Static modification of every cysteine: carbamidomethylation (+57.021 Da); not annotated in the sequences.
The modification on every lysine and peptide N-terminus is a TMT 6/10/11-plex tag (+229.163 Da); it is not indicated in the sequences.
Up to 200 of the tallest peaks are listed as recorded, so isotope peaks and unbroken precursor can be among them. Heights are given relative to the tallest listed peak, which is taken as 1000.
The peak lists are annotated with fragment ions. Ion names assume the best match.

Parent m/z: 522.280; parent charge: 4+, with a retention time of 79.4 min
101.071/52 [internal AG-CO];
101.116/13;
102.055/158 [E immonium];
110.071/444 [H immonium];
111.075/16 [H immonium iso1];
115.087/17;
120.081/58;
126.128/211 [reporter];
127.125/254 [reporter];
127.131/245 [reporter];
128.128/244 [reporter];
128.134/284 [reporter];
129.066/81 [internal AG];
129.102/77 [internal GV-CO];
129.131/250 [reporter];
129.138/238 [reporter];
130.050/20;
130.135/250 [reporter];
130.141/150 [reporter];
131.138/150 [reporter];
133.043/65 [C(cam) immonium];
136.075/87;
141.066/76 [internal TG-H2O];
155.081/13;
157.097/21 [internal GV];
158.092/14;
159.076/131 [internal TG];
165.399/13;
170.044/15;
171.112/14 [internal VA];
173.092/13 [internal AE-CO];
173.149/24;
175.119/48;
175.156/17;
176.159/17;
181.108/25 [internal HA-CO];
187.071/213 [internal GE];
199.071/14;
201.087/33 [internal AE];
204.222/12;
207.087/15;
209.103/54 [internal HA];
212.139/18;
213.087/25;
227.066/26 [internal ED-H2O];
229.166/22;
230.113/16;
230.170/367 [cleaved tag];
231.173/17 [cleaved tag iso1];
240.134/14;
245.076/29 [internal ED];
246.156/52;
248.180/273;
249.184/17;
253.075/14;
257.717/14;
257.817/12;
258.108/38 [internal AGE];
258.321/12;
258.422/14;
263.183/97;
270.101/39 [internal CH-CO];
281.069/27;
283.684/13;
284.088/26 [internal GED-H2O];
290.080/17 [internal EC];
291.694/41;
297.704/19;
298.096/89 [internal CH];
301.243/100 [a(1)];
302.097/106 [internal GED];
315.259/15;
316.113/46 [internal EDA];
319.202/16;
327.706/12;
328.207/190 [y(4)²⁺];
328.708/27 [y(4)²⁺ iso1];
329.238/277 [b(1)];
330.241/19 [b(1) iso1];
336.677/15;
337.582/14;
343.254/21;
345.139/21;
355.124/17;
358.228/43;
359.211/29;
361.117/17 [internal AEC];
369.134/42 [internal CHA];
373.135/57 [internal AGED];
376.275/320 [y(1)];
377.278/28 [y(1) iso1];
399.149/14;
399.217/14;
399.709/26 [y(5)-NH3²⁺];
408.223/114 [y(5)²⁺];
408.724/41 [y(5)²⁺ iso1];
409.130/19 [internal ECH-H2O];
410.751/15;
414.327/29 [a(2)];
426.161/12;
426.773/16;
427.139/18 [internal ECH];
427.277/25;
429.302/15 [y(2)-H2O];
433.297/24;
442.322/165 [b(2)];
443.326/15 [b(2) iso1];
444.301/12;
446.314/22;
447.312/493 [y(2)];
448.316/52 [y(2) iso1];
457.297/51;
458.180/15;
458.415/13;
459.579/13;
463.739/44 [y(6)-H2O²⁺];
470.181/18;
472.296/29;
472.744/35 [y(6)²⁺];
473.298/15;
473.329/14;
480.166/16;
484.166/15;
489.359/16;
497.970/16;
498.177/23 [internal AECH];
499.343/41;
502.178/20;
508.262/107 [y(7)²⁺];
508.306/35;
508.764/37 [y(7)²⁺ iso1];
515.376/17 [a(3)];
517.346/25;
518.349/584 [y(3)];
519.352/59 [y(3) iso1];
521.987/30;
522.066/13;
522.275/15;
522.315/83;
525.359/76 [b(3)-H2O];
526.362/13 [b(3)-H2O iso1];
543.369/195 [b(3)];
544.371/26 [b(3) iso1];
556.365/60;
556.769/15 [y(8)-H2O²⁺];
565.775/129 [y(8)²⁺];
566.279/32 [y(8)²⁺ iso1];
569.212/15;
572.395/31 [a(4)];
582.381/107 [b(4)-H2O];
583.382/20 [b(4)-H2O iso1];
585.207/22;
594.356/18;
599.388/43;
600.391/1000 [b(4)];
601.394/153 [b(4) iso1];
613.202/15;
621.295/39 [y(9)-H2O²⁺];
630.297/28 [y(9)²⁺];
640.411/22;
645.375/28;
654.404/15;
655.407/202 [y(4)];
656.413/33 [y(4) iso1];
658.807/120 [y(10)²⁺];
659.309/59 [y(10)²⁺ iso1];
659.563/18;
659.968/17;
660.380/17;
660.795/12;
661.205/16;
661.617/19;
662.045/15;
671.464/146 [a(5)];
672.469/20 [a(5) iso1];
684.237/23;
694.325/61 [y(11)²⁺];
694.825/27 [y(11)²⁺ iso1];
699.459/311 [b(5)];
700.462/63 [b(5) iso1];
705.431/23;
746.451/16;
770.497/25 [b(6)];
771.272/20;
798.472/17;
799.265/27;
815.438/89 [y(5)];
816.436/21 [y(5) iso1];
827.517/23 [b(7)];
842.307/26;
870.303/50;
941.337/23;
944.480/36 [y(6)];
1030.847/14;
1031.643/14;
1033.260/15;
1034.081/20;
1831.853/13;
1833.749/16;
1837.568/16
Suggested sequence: VLTGVAGEDAECHAAK (confidence 99%)
PTMs: only the fixed ones; Bonds covered: 15 of 15; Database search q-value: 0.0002; Protein: Importin-7 (Ipo7, Q9EPL8); Residues: 725-740; Protein's organism: Mus musculus

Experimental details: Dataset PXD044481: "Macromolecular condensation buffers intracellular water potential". The specimen is from Mus musculus. Sample details: material: primary lung fibroblasts; tmt channels: control, hypoosmotic, hyperosmotic, low temperature, high temperature (duplicates) mixed in one run. Enzymatic digestion was performed using trypsin. The measurements used Q Exactive as the mass spectrometer and HCD for fragmentation.